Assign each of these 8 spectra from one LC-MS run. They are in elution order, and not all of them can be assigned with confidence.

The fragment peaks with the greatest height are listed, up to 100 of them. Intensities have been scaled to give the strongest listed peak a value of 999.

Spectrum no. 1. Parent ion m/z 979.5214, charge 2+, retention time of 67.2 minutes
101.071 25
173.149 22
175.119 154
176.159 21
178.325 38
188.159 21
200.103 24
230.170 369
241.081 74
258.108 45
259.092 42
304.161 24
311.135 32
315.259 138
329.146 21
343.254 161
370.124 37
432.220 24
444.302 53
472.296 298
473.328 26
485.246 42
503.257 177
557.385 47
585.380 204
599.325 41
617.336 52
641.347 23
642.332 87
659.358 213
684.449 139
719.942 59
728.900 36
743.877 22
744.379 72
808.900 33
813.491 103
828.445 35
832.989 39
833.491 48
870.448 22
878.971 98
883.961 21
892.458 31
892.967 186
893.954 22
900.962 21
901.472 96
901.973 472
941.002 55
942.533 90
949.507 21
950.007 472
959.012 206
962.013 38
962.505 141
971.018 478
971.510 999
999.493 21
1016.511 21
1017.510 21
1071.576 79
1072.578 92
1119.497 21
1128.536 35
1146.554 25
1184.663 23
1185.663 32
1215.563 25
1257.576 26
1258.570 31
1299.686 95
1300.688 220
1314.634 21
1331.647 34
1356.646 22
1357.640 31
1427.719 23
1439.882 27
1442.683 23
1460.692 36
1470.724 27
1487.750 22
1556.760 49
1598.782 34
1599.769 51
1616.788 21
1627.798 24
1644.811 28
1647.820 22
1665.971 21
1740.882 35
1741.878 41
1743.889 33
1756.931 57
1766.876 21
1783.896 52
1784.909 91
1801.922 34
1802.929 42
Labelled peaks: precursor-17^2+ 971.02, tag ion 230.17, b(2) 472.30, y(5) 659.36, b(3) 585.38, y(4) 503.26, b(1) 343.25, y(1) 175.12, b(4) 684.45, a(1) 315.26, b(5) 813.49, b(9) 1299.69, b(7) isotope 1072.58, b(6) 942.53, y(5)-17 642.33, b(7) 1071.58, a(2) 444.30, a(3) 557.39, y(4)-18 485.25, y(9)-17 1128.54, b(8) isotope 1185.66, int AQE-18 311.14, b(13)^2+ 892.46, y(11)-17 isotope 1357.64, y(10)-17 isotope 1258.57, y(10)-17 1257.58, immonium Q 101.07, y(3) 432.22, y(2) 304.16, b(8) 1184.66, y(5)-18 641.35, y(11)-17 1356.65, y(12)^2+ 743.88, y(7)-17 870.45, y(8) isotope 1017.51, int AQE 329.15, y(8)-17 999.49, y(8) 1016.51, b(13)-17^2+ 883.96
Possible sequences:
1. [TMT6plex]-IQ[Deamidated]LVEEELDRAQER (99%)
Explained intensity: 43%

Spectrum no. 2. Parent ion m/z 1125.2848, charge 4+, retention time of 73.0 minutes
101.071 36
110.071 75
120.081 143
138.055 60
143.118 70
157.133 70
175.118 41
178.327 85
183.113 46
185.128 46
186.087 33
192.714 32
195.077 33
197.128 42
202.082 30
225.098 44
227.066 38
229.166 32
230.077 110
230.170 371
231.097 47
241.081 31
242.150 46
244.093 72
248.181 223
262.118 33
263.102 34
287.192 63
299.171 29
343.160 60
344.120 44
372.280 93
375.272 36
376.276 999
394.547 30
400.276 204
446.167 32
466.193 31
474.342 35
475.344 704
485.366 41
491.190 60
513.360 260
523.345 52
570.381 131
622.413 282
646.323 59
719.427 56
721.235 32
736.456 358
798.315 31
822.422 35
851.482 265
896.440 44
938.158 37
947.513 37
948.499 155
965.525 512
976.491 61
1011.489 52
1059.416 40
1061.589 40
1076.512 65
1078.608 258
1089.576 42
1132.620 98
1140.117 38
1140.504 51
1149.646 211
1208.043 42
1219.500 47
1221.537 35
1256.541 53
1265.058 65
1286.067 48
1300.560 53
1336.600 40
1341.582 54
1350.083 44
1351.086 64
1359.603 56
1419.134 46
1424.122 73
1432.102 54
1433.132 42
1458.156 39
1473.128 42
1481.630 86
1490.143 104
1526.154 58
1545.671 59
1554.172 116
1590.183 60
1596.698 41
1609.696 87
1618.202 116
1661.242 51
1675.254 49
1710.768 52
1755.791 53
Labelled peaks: y(1) 376.28, y(2) 475.34, y(6) 965.53, tag ion 230.17, y(4) 736.46, y(3) 622.41, y(5) 851.48, b(3) 513.36, y(7) 1078.61, y(8) 1149.65, b(2) 400.28, y(6)-17 948.50, immonium F 120.08, b(4) 570.38, int ND 230.08, y(8)-17 1132.62, a(2) 372.28, b(29)-18^2+ 1609.70, b(25)-18^2+ 1481.63, immonium H 110.07, b(24)-18^2+ 1424.12, int DQ 244.09, int IA-28 157.13, b(23)-17^2+ 1351.09, b(1) 287.19, int NDNF 491.19, int DQV 343.16, b(28)^2+ 1590.18, b(27)-18^2+ 1545.67, b(26)^2+ 1526.15, y(4)-17 719.43, b(23)^2+ 1359.60, b(21)-18^2+ 1256.54, b(22)-17^2+ 1300.56, b(31)^2+ 1710.77, b(30)^2+ 1675.25, int TE 231.10, int AGI 242.15, int IA 185.13, int NDN 344.12, int SH 225.10, b(24)^2+ 1433.13, a(3) 485.37, y(7)-17 1061.59, y(6)-18 947.51, immonium Q 101.07, int DF 263.10, int FN 262.12, int GAG 186.09, int NS 202.08, int ALN 299.17
Possible sequences:
1. [TMT6plex]-GILGYTEDQVVSC[Methylthio]DFNSN[Deamidated]SHSSTFDAGAGIALNDNFVK[TMT6plex] (25%)
2. [TMT6plex]-GILGYTEDQVVSC[Methylthio]DFN[Deamidated]SNSHSSTFDAGAGIALNDNFVK[TMT6plex] (25%)
3. [TMT6plex]-GILGYTEDQVVSC[Methylthio]DFNSNSHSSTFDAGAGIALNDNFVK[TMT6plex] picked at isotope +1 (15%)
4. [TMT6plex]-GILGYTEDQ[Deamidated]VVSC[Methylthio]DFNSNSHSSTFDAGAGIALNDNFVK[TMT6plex] (10%)
5. none of these (25%)

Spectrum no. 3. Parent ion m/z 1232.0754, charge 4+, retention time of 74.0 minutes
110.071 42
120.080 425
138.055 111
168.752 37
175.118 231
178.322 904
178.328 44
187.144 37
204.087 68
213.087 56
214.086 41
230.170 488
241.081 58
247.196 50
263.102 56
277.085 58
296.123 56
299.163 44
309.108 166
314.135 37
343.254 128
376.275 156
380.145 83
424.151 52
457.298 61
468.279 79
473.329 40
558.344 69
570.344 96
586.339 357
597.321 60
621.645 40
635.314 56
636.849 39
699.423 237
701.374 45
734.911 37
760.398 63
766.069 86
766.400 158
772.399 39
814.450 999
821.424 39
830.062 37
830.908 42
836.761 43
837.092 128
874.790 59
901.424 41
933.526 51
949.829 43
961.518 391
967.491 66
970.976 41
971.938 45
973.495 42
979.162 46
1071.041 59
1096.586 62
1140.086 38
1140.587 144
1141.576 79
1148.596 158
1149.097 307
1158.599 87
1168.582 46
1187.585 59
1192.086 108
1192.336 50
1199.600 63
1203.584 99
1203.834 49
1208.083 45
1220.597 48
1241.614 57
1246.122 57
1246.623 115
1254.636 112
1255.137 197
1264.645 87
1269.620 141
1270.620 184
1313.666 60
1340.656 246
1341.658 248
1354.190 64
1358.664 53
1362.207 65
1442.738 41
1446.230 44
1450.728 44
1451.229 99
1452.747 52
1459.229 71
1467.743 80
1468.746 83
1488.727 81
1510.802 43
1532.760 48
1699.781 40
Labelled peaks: b(5) 814.45, tag ion 230.17, immonium F 120.08, b(6) 961.52, b(3) 586.34, y(17)-98^2+ isotope 1149.10, b(4) 699.42, y(1) 175.12, y(17)-98^2+ 1148.60, y(9)-18 1140.59, b(1) 343.25, int PDK[TMT6plex] 570.34, y(9) 1158.60, y(3) 468.28, y(9)-17 1141.58, a(3) 558.34, b(2) 457.30, y(4) 597.32, a(6) 933.53, y(4)^2+ 299.16, immonium H 110.07
Possible sequences:
1. [TMT6plex]-LNEIDFYEAFMEEPM[Oxidation]TIPDK[TMT6plex]PNS[Phospho]EEEIVSFVEEHRR picked at isotope +1 (75%)
2. [TMT6plex]-LNEIDFYEAFMEEPM[Oxidation]TIPDK[TMT6plex]PNSEEEIVS[Phospho]FVEEHRR picked at isotope +1 (10%)
3. none of these (15%)
The peaks do not settle the modification site.

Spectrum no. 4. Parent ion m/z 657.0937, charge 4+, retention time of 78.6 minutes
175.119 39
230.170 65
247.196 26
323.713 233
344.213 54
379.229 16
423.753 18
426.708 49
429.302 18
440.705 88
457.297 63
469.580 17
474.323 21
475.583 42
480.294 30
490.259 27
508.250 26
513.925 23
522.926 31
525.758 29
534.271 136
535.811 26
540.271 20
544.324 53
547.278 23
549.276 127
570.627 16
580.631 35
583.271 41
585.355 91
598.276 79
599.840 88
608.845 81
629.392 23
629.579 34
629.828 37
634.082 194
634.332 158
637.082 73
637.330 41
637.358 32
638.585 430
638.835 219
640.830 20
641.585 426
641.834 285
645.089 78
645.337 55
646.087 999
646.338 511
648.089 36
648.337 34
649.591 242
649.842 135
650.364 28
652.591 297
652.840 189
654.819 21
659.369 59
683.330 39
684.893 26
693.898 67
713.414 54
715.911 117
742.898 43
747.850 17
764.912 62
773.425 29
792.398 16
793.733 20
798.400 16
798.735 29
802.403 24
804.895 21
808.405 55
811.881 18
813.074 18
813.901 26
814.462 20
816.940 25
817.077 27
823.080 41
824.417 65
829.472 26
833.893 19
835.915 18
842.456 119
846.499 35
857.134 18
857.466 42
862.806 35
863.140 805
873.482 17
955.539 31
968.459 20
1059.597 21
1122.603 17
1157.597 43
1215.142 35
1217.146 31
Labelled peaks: precursor-18^4+ 652.59, y(4)^2+ 323.71, precursor-17^4+ 652.84, b(5) 842.46, y(11)^2+ 715.91, b(3) 585.36, y(9)-18^2+ 599.84, y(9)^2+ 608.85, tag ion 230.17, b(2) 457.30, y(10)^2+ 659.37, b(1) 344.21, b(4) 713.41, y(8)^2+ 544.32, y(1) 175.12, y(6) 846.50, b(6) 955.54, y(7)^2+ 480.29, y(10)-18^2+ 650.36, y(8)-17^2+ 535.81, y(6)-17 829.47, y(4)-17 629.39, a(5) 814.46, y(6)^2+ 423.75, y(13)^2+ 835.92, a(2) 429.30, y(12)^2+ 792.40, y(5)-18^2+ 379.23
Possible sequences:
1. [TMT6plex]-NLQQEISDLTEQIAEGGK[TMT6plex]R with a calcium ion in place of two protons (+37.947 Da) (unlocalised) (90%)

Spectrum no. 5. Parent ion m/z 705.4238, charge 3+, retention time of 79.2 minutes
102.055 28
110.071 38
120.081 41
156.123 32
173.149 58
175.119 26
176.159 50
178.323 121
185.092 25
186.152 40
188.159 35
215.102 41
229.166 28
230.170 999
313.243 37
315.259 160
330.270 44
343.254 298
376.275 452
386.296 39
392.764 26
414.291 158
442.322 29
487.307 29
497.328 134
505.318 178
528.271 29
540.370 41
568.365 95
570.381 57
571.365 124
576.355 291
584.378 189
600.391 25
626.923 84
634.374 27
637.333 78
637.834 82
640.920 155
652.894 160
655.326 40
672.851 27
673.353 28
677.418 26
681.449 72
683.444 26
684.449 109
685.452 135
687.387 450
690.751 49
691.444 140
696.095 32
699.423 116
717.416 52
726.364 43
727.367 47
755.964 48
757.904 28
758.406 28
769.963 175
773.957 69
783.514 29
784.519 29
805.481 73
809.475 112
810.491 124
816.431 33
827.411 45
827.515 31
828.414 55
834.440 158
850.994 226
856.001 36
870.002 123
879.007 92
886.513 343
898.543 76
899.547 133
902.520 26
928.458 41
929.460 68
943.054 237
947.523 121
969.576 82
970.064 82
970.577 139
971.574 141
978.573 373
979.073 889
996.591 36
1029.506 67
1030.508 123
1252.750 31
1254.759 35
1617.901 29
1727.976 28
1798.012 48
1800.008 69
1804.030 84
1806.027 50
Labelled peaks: tag ion 230.17, y(1) 376.28, y(4)-18 687.39, y(12)^2+ 886.51, b(1) 343.25, y(3) 576.36, y(11)^2+ 850.99, b(7)^2+ 584.38, y(2) 505.32, b(10)^2+ 769.96, y(7)^2+ 652.89, a(1) 315.26, b(2) 414.29, y(5) 834.44, b(8)^2+ 640.92, b(3)-18 497.33, b(6) 810.49, b(12)^2+ 870.00, y(6) 947.52, precursor-18^3+ 699.42, b(4)-18 568.37, b(11)^2+ 805.48, b(5)-18 681.45, a(2) 386.30, y(5)-18 816.43, y(2)-18 487.31, immonium E 102.06, int K[TMT6plex]LE 600.39
Possible sequences:
1. [TMT6plex]-LATALQ[Ammonia-loss]K[TMT6plex]LEEAEK[TMT6plex] (75%)
2. none of these (25%)

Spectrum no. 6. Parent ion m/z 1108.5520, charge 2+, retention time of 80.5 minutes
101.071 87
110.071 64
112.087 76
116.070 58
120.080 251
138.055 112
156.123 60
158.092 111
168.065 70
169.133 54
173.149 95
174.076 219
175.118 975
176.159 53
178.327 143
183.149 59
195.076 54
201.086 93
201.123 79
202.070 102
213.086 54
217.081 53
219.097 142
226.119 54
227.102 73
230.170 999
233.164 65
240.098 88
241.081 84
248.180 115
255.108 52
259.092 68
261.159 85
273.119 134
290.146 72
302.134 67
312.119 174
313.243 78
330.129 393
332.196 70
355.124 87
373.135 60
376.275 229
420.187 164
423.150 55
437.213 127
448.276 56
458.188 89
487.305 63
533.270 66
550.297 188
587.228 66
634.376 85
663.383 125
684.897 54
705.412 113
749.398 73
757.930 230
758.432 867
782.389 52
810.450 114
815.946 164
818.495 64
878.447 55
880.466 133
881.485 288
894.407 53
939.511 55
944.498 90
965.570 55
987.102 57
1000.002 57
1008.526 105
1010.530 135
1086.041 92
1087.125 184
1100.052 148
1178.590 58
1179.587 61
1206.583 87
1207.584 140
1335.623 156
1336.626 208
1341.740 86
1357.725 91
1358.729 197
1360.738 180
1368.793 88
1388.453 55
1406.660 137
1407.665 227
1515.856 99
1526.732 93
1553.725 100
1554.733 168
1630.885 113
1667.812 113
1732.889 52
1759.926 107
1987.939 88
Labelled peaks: tag ion 230.17, y(1) 175.12, y(7) 881.49, immonium F 120.08, b(9) isotope 1407.67, b(8) isotope 1336.63, y(4) 550.30, b(10) isotope 1554.73, y(3)-17 420.19, b(8) 1335.62, b(9) 1406.66, y(8) 1010.53, y(2)-17 273.12, y(3) 437.21, y(5) 663.38, y(6) 810.45, y(1)-17 158.09, b(10) 1553.73, b(7) 1206.58, int QED-18 355.12, immonium Q 101.07, immonium R-17 112.09, y(2) 290.15, int AFL 332.20, y(4)-17 533.27, a(7) isotope 1179.59, int QED 373.14, a(7) 1178.59
Possible sequences:
1. [TMT6plex]-EQQEDFK[Lactyl]EAFLLFDR (75%)
2. none of these (25%)

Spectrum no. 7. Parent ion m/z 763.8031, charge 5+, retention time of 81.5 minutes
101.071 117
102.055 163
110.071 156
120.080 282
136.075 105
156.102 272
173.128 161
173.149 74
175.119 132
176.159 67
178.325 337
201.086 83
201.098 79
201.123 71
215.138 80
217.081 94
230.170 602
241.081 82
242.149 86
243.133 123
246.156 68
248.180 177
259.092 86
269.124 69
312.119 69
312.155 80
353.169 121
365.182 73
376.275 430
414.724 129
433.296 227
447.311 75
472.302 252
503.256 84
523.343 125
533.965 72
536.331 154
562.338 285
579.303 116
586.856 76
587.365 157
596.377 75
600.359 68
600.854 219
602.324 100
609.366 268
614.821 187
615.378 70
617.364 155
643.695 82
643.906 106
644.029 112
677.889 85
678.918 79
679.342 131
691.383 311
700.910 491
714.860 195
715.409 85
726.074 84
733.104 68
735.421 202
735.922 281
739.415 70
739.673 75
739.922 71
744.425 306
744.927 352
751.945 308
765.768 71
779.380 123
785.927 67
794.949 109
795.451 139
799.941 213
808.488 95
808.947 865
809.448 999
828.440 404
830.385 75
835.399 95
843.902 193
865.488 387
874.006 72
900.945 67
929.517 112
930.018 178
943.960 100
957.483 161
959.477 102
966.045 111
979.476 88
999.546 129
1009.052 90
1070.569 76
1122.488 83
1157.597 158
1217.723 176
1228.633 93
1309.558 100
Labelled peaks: b(9)^2+ isotope 809.45, b(9)^2+ 808.95, tag ion 230.17, b(7)^2+ 700.91, y(1) 376.28, y(5) 828.44, b(10)^2+ 865.49, b(8)^2+ isotope 744.93, y(4) 691.38, b(8)^2+ 744.43, y(3) 562.34, b(8)-18^2+ isotope 735.92, b(4)^2+ 472.30, y(2) 433.30, b(6)^2+ 600.85, b(9)-18^2+ 799.94, b(8)-18^2+ 735.42, y(11)^2+ 714.86, y(13)^2+ 843.90, y(9)^2+ 614.82, b(11)^2+ isotope 930.02, immonium E 102.06, int SL-28 173.13, y(6) 957.48, y(8) 1157.60, immonium H 110.07, b(5)^2+ 536.33, y(10)^2+ 679.34, b(13)-18^2+ 999.55, y(5)^2+ 414.72, y(12)^2+ 779.38, int EL 243.13, immonium Q 101.07, y(8)^2+ 579.30, b(12)^3+ isotope 644.03, b(11)^2+ 929.52, y(15)^2+ 943.96, int SE 217.08, y(9) 1228.63, y(16)^2+ 979.48, int EE 259.09, int QI 242.15, int EA 201.09, b(12)^3+ 643.70, int EE-18 241.08, int EL-28 215.14, y(7) 1070.57, int SL 201.12
Possible sequences:
1. [TMT6plex]-K[TMT6plex]QIDQEK[Lactyl]SELQASLEEAEASLEHEEGK[TMT6plex] (75%)
2. none of these (25%)

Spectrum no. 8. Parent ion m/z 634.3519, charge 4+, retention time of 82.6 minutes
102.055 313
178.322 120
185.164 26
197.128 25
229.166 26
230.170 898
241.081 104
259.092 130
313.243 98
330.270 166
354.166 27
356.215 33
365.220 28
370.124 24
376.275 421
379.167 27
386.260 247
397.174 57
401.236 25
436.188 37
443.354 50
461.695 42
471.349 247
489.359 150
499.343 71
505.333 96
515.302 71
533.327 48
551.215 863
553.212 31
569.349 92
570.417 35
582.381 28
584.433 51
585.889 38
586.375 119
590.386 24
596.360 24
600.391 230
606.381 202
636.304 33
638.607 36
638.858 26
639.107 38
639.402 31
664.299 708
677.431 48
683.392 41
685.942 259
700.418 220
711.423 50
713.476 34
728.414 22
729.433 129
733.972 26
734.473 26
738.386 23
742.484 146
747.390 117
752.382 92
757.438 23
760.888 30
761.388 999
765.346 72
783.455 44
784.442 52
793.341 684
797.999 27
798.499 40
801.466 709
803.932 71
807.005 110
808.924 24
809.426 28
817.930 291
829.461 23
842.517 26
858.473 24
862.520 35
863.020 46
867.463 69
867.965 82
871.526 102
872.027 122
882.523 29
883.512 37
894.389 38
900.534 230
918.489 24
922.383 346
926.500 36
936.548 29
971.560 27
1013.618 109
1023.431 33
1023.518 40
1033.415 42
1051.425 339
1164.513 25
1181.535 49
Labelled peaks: b(9)^2+ 761.39, tag ion 230.17, b(3) 551.22, y(5) 801.47, b(4) 664.30, b(5) 793.34, y(1) 376.28, b(6) 922.38, b(7) 1051.43, immonium E 102.06, b(10)^2+ 817.93, y(8)^2+ 685.94, y(2)-18 471.35, y(6) 900.53, int ELK[TMT6plex] 600.39, y(4) 700.42, y(2) 489.36, y(9)^2+ 742.48, int EE 259.09, int EELK[TMT6plex] 729.43, y(11)^2+ isotope 872.03, y(3) 586.38, y(10)^2+ 807.01, y(7) 1013.62, int EE-18 241.08, y(11)^2+ 871.53, b(9)-18^2+ 752.38, y(3)-17 569.35, b(11)^2+ isotope 867.97, a(5) 765.35, b(11)^2+ 867.46, y(5)-17 784.44, int LK[TMT6plex]I 584.43, y(8)-17^2+ 677.43, y(11)-17^2+ 863.02, y(5)-18 783.46, b(7)-18 1033.42, y(4)-17 683.39, y(10)-17^2+ 798.50, b(14)^2+ 1023.52, a(6) 894.39, y(6)-17 883.51, b(2) 436.19, y(11)-18^2+ 862.52, int K[TMT6plex]IV 570.42, int ELK[TMT6plex]I 713.48, a(7) 1023.43, a(4) 636.30, y(6)-18 882.52, b(10)-18^2+ isotope 809.43, int ELK[TMT6plex]-18 582.38, b(1) 379.17, y(10)-18^2+ 798.00, y(9)-17^2+ isotope 734.47, y(9)-17^2+ 733.97, b(8) 1164.51, y(5)^2+ 401.24, b(10)-18^2+ 808.92
Possible sequences:
1. [TMT6plex]-C[Methylthio]GDLEEELK[TMT6plex]IVTNN[Ammonia-loss]LK[TMT6plex] (70%)
2. none of these (30%)

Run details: Species of origin: Mus musculus. The sample: strain: C57BL/6J; material: quadriceps muscle; extract: TiO2 phosphopeptide enrichment (acetyl-lysine flow-through); sex: female; mixed groups: young, aged, aged + Corylin, pooled reference. The peptides result from digestion with trypsin. Acquisition instrument: Orbitrap Fusion Lumos.